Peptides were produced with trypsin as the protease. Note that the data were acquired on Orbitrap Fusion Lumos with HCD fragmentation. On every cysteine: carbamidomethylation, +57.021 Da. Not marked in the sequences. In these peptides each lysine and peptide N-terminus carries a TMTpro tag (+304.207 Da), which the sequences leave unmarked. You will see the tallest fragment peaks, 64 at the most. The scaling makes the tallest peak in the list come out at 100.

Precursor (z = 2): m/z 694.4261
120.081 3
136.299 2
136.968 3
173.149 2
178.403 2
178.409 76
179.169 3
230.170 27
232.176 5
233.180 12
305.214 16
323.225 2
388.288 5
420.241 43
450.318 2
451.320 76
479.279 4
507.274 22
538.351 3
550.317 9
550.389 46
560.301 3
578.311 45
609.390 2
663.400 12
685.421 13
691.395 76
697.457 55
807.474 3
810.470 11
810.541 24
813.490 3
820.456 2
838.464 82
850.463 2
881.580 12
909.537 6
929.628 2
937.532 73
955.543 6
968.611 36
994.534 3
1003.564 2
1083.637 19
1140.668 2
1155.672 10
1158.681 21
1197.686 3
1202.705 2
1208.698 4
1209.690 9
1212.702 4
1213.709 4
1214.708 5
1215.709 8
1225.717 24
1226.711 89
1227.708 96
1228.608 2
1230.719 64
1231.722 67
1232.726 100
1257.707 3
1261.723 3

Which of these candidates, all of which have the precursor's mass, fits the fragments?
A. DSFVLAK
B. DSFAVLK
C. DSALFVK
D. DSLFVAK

Answer C: DSALFVK.

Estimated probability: 99%
Fragment ions: y1 = 451.320; y2 = 550.389; y3 = 697.457; y4 = 810.541; y5 = 881.580; y6 = 968.611; b1 = 420.241; b2 = 507.274; b3 = 578.311; b4 = 691.395; b5 = 838.464; b6 = 937.532; b3-H2O = 560.301; b5-H2O = 820.456; a2 = 479.279; a3 = 550.317; a4 = 663.400; a5 = 810.470; a6 = 909.537; precursor-H2O 2+ = 685.421; Imm-F = 120.081; cleaved tag = 305.214